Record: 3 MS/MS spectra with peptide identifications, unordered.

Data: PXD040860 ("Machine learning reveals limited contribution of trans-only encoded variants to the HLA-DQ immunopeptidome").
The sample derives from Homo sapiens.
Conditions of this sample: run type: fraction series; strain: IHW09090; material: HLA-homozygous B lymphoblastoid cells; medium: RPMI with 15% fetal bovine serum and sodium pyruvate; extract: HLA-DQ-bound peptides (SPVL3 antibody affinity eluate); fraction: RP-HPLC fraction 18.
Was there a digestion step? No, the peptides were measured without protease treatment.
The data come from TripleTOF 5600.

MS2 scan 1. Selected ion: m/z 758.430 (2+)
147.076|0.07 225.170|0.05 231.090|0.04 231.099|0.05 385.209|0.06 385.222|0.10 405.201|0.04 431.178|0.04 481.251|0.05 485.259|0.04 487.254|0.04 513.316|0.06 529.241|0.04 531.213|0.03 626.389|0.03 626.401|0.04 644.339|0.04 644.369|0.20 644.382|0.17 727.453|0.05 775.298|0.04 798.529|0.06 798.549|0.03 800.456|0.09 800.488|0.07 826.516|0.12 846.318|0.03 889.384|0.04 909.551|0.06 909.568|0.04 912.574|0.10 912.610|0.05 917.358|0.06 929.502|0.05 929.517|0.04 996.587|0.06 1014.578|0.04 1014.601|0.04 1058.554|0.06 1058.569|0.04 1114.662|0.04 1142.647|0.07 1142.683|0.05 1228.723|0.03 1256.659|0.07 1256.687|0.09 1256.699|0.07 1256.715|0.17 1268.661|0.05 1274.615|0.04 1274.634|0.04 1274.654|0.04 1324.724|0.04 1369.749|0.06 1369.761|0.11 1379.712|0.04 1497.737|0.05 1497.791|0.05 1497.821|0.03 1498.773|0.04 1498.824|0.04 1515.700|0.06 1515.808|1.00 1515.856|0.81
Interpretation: RLDKLTVTSQNLQ, probability 99%
Fragment ions:
- 1515.86: parent
- 826.52: b7
- 1369.76: b12
- 385.22: b3
- 147.08: y1
- 1256.70: b11
- 1142.65: b10
- 909.55: b8-H2O
- 513.32: b4
- 996.59: b9-H2O
- 727.45: b6
- 626.40: b5
- 1014.60: b9
- 1114.66: a10

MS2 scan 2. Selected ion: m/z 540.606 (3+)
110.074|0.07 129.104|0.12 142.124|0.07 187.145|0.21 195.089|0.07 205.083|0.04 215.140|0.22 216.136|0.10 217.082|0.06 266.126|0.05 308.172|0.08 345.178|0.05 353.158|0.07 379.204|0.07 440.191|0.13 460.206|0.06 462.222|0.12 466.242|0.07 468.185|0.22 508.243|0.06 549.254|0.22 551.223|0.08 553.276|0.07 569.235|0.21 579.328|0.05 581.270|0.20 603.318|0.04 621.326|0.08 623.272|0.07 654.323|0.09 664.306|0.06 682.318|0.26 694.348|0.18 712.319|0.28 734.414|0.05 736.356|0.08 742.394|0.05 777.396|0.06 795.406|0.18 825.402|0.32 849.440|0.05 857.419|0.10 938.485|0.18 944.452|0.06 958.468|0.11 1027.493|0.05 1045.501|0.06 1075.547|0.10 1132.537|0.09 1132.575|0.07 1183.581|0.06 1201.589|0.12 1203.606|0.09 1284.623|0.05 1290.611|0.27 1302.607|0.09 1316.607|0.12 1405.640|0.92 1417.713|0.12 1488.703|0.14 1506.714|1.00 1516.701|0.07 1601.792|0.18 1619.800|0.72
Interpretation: ITDSAGHILYSKEDA, probability 99%
Fragment ions:
- 1506.71: y14
- 1619.80: parent
- 825.40: y7
- 712.32: y6
- 682.32: b7
- 215.14: b2
- 549.25: y5
- 187.15: a2
- 938.49: y8
- 795.41: b8
- 1488.70: y14-H2O
- 462.22: y4
- 1075.55: y9
- 216.14: int. SK
- 654.32: a7
- 1203.61: y11
- 308.17: int. GHI
- 353.16: int. SAGH
- 110.07: H immonium
- 1132.58: y10
- 195.09: int. GH
- 664.31: b7-H2O
- 508.24: int. YSKE
- 217.08: int. TD
- 460.21: int. SKED
- 777.40: b8-H2O
- 266.13: y5-H2O 2+
- 345.18: int. SKE
- 205.08: y2

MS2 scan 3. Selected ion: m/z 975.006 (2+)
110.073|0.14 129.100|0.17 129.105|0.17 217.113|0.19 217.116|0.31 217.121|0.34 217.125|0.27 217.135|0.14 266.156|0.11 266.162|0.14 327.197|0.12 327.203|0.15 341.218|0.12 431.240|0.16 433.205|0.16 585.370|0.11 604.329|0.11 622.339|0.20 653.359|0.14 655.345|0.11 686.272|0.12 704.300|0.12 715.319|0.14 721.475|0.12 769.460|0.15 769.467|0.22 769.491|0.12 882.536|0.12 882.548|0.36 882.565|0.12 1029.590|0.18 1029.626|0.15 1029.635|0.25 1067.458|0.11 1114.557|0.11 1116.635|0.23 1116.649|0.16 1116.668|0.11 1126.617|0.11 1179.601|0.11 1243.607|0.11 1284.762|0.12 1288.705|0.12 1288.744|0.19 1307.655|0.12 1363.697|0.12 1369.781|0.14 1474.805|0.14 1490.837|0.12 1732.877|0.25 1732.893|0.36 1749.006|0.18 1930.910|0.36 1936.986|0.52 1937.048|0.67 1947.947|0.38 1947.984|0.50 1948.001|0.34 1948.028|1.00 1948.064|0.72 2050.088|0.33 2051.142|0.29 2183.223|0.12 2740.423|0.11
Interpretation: VPTKKSQIFSTASDNQPT, probability 90%
Fragment ions:
- 1732.89: b16
- 217.12: y2
- 1116.64: b10
- 1288.74: b12
- 769.46: b7
- 1029.63: b9
- 882.54: b8
- 1067.46: y10